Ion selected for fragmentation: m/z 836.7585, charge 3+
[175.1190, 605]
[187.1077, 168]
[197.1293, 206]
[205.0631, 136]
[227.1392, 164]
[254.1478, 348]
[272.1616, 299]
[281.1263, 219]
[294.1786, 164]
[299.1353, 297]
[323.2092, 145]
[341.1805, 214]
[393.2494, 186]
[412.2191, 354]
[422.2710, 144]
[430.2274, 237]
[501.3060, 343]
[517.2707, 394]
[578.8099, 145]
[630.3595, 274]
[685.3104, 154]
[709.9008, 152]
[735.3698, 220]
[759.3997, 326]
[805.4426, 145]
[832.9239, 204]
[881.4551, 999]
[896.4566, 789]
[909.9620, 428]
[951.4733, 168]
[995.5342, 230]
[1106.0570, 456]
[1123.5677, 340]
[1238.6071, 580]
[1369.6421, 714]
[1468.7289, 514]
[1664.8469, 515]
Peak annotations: y1+ (175.1190); internal PV (197.1293); internal M(+15.99)G (205.0631); b3-H2O+ (254.1478); b3+ (272.1616); internal PPV (294.1786); b4-H2O+ (341.1805); internal PPVV (393.2494); b5-H2O+ (412.2191); b5+ (430.2274); y4+ (517.2707); y5+ (630.3595); y6+ (759.3997); y14++ (832.9239); y15++ (881.4551); y7+ (896.4566); y16++ (909.9620); y8+ (995.5342); y9+ (1123.5677); y10+ (1238.6071); y11+ (1369.6421); y12+ (1468.7289); y14+ (1664.8469)
Best match: SALSALM(+15.99)GPPVVMDQVHEINIDR (0.99)
PTMs: oxidation on M7; Elemental formula: C107H178N30O35S2; Monoisotopic mass: 2507.2512 Da; Precursor error: +1.0 ppm; Explained intensity: 76%; Bonds covered: 15 of 22; Protein match: DUF3108 domain-containing protein (Rmet_4586, Q1LEH8); Protein's organism: Cupriavidus metallidurans; Measured neutral mass: 2507.254 Da; Order not shown by the fragments: S1-L3, S4-A5, L6-M7, P10-V11, N20-D22

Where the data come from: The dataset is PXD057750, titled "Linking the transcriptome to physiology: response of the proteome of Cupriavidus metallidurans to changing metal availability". Organism(s): Cupriavidus metallidurans CH34. Ultrasonication, ultracentrifugation into soluble and membrane fractions, SP3 digestion with trypsin/Lys-C, C18 cleanup; 180 min nanoLC gradient, Orbitrap Exploris 480 with FAIMS, label-free. Experimental condition: medium: Tris-buffered mineral salt medium with sodium gluconate. The protease here was trypsin. MS/MS on Orbitrap Exploris 480, fragmentation by HCD.